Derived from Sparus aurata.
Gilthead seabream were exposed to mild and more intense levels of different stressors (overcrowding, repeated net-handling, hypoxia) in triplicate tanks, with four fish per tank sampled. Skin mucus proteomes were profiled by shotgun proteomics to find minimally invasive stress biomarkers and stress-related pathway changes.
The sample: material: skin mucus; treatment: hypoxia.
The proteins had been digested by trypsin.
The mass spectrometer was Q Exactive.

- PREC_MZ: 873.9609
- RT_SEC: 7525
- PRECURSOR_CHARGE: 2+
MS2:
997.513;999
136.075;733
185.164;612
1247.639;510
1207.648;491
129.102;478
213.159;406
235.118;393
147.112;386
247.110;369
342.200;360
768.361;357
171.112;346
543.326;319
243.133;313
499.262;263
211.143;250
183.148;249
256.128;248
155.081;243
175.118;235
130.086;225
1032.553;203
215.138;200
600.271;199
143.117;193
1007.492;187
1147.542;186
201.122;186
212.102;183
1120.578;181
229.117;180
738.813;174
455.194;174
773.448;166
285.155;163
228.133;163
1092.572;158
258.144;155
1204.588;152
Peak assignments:
175.118 y(1)+
773.448 y(7)+
1032.553 y(9)+
1247.639 y(11)+
243.133 b(2)+
215.138 a(2)+
Best candidate: IESAVSQMQSVIELGR
Estimated probability: 0.75
Competing matches: AVNPGTPLPPMEPWLK, 0.10